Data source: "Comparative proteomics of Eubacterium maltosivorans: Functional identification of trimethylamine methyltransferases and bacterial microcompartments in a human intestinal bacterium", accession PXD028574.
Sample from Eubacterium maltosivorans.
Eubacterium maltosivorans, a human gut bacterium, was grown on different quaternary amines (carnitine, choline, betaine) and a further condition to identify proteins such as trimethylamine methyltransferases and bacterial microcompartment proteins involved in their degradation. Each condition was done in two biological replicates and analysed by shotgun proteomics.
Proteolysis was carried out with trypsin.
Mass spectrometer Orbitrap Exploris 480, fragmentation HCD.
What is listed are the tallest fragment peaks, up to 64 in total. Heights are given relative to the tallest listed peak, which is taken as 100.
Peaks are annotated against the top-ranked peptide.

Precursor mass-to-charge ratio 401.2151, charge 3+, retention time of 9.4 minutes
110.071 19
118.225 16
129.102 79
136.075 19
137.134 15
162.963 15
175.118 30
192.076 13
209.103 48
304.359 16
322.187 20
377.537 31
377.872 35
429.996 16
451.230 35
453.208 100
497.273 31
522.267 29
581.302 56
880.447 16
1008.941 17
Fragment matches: 175.118: y1+ +R; 453.208: y3+ +YD; 581.302: y4+ +K; 880.447: y7+ +EAV; 497.273: y8++ +L; 377.537: y9+++ +H; 209.103: b2+ +AH; 322.187: b3+ +L; 451.230: b4+ +E; 522.267: b5+ +A; 110.071: imm(H); 136.075: imm(Y); 377.872: y9+++ iso1
First choice: AHLEAVKYDR - 99%
Modifications: none | Error: -1.4 ppm | Matched intensity: 71% | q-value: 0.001 | Protein match: Acetyl-CoA synthase subunit gamma (CPZ25_018695, A0A4V1GMH0) | Location: 112-121 | Neutral mass: 1200.623 Da | Termini: one end was not made by the enzyme | Residues the ladder does not order: Y8-D9